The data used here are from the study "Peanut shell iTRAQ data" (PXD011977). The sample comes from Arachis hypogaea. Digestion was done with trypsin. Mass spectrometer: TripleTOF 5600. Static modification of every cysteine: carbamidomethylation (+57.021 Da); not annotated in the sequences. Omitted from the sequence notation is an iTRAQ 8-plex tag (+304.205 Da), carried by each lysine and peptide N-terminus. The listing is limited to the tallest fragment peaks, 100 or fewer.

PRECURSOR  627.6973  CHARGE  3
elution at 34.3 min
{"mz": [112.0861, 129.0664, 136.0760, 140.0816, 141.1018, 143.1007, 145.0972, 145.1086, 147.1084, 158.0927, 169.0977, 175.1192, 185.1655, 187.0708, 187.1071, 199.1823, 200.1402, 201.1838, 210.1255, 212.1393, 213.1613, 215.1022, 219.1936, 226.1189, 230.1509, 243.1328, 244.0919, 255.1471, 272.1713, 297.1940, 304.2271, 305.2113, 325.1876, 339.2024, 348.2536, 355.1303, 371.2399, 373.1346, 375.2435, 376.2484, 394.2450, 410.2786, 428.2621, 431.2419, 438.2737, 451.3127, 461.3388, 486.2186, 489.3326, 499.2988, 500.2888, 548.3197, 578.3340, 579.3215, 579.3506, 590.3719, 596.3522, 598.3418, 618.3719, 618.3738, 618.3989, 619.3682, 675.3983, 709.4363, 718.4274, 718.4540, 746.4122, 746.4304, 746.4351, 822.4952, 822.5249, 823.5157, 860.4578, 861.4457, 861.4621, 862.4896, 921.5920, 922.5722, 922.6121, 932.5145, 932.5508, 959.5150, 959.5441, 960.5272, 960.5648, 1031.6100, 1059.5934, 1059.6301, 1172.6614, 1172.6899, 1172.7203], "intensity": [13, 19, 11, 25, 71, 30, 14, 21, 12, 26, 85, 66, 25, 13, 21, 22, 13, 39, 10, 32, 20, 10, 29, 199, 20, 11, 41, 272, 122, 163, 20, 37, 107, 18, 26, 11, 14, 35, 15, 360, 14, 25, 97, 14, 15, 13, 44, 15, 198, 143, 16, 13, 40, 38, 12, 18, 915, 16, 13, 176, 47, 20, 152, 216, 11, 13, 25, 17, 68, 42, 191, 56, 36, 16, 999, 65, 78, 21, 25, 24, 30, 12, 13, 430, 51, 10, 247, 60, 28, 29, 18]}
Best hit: ALEGADVVIIPAGVPR [secure, 99%]
Modifications: only the fixed ones
Chemical formula: C78[13C]7H145N22[15N]O24
Precursor error: -17.9 ppm
Explained intensity: 81%
Bonds covered: 15 of 15
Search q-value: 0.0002
Precursor neutral mass: 1880.070 Da
Residues the ladder does not order: none
Peak annotations:
- 175.1192: y1
- 272.1713: y2
- 371.2399: y3
- 428.2621: y4
- 499.2988: y5
- 596.3522: y6
- 709.4363: y7
- 822.5249: y8
- 921.5920: y9
- 376.2484: b1
- 489.3326: b2
- 618.3738: b3
- 675.3983: b4
- 746.4351: b5
- 861.4621: b6
- 960.5272: b7
- 1059.5934: b8
- 1172.6899: b9
- 158.0927: y1-NH3
- 255.1471: y2-NH3
- 579.3215: y6-NH3
- 348.2536: a1
- 461.3388: a2
- 1031.6100: a8
- 129.0664: internal GA
- 141.1018: internal PA-CO
- 169.0977: internal PA
- 185.1655: internal VI-CO
- 187.0708: internal EG
- 187.1071: internal DV-CO
- 213.1613: internal VI
- 215.1022: internal DV
- 226.1189: internal PAG
- 243.1328: internal LE
- 244.0919: internal GAD
- 325.1876: internal PAGV
- 339.2024: internal IPAG
- 373.1346: internal EGAD
- 112.0861: immonium R-NH3
- 305.2113: intact tag